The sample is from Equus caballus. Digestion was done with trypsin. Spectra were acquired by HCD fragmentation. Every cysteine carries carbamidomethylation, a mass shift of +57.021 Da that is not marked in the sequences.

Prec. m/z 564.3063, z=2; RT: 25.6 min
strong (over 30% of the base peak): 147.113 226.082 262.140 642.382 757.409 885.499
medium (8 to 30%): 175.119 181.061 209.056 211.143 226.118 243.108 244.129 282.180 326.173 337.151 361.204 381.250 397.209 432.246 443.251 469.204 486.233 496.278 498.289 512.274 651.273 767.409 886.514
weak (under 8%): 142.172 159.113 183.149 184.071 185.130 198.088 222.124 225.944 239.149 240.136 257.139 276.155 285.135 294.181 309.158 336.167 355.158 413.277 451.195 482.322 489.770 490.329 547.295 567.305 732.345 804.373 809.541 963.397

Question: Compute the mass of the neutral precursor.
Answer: Taking the proton mass 1.00728 off the m/z and then multiplying by 2 gives 1126.598 Da.

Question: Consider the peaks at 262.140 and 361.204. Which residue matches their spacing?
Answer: gap=99.064; residue=valine (V); residue mass=99.068

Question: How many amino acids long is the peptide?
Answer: The peptide is 10 residues long.

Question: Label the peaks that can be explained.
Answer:
y1: 147.11
int. PL-CO: 183.15
int. LA: 185.13
int. PL: 211.14
b2-NH3: 226.08
b2: 243.11
y2-H2O: 244.13
y2: 262.14
int. PLA: 282.18
int. DPL: 326.17
y3: 361.20
int. PLAV: 381.25
int. DPLA: 397.21
y4: 432.25
y8++: 443.25
b4-NH3: 469.20
b4: 486.23
int. PLAVD: 496.28
y6: 642.38
y7: 757.41
b7: 767.41
y8: 885.50

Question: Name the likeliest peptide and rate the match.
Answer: NQKDPLAVDK 0.99

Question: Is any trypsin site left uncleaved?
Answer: 1: after K3.

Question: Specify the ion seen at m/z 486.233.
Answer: The ion b4 accounts for m/z 486.233: the first 4 residues (NQKD), charge 1+.

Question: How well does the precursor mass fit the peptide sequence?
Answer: Theoretical m/z = 564.3064, thus error = -0.2 ppm.